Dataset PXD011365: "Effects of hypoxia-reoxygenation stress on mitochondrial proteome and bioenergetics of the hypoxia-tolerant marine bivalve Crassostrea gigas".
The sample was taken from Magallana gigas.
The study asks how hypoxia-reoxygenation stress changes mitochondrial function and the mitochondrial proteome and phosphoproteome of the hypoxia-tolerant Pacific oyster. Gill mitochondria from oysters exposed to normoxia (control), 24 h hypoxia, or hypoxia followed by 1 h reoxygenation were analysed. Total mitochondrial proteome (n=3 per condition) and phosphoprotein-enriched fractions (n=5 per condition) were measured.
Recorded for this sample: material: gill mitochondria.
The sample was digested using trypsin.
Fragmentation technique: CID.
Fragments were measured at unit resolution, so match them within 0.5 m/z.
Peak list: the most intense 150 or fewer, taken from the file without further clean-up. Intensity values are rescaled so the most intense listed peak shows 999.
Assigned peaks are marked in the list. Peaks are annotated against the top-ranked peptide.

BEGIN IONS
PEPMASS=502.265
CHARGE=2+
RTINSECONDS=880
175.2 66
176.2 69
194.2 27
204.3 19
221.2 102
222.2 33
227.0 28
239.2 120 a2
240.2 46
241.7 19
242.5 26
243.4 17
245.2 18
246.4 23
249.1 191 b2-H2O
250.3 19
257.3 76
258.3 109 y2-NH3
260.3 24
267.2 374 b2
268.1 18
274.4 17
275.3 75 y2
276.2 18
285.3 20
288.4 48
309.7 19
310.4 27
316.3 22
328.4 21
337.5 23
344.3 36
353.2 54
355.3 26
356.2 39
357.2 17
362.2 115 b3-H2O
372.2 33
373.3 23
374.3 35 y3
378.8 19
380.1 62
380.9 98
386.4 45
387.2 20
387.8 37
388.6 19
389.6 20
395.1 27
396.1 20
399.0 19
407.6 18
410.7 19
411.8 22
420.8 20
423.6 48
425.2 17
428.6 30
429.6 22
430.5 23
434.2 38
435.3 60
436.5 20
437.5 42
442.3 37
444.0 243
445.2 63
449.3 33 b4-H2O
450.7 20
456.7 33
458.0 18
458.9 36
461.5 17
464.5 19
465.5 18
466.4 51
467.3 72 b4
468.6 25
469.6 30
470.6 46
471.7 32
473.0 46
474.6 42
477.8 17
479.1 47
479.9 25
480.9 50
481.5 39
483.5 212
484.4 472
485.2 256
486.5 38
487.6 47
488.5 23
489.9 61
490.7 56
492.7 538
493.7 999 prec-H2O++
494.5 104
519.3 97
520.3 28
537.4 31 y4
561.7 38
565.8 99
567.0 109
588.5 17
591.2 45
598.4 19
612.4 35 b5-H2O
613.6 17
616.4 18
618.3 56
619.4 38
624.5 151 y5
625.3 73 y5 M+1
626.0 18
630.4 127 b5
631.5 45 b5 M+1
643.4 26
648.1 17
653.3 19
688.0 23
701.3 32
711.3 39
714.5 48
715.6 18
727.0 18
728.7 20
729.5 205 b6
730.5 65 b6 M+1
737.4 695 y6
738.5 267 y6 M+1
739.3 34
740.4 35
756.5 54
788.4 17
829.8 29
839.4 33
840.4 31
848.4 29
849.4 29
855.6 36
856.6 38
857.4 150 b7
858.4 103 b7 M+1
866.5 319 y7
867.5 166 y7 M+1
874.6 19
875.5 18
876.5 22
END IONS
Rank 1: HELSYVQK (almost certain)
Theoretical neutral mass: 1002.5134 Da | Matched intensity: 44% | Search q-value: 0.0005 | Observed mass: 1002.515 Da | Order not shown by the fragments: none